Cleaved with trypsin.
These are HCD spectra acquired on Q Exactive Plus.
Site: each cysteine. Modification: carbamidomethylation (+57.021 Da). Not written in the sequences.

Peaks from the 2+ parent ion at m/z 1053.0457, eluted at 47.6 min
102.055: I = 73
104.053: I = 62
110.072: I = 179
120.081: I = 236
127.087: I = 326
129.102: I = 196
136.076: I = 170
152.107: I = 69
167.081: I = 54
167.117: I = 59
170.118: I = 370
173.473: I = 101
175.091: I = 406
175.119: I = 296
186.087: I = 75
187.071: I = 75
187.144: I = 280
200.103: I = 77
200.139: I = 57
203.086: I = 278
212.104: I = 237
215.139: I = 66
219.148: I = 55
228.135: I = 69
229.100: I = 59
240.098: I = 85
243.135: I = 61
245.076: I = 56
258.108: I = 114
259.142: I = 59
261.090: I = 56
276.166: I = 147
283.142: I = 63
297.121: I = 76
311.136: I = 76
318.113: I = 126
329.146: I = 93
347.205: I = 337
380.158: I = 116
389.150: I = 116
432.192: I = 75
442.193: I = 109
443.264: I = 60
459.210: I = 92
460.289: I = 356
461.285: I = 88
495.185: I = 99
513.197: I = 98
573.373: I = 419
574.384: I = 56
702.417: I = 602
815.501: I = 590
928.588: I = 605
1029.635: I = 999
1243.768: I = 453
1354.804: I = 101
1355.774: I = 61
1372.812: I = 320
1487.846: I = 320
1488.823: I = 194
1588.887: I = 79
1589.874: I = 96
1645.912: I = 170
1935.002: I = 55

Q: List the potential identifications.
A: AMEGAGTDEK(hib)TLIEILATR (high)

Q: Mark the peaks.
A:
y1: 175.119
y2: 276.166
y3: 347.205
y4: 460.289
y5: 573.373
y6: 702.417
y7: 815.501
y8: 928.588
y9: 1029.635
y10: 1243.768
y11: 1372.812
y12: 1487.846
y13: 1588.887
y14: 1645.912
b2: 203.086
b4: 389.150
y2-NH3: 259.142
y4-NH3: 443.264
y11-H2O: 1354.804
y11-NH3: 1355.774
a2: 175.091
internal-GAG: 186.087
internal-EG: 187.071
internal-TL-CO: 187.144
internal-TL: 215.139
internal-EGA-H2O: 240.098
internal-IE: 243.135
internal-DE: 245.076
internal-EGA: 258.108
internal-ME: 261.090
internal-MEG: 318.113
internal-DEK(hib): 459.210
E immonium: 102.055
M immonium: 104.053

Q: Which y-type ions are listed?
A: y1, y2, y3, y4, y5, y6, y7, y8, y9, y10, y11, y12, y13 and y14.

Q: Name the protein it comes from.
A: Annexin A6 (Anxa6, P14824), residues 447 to 465; it is shared, with other genes numbering 1.

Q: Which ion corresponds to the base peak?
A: m/z 1029.635 represents y9, namely the last 9 residues (TLIEILATR), charge 1+.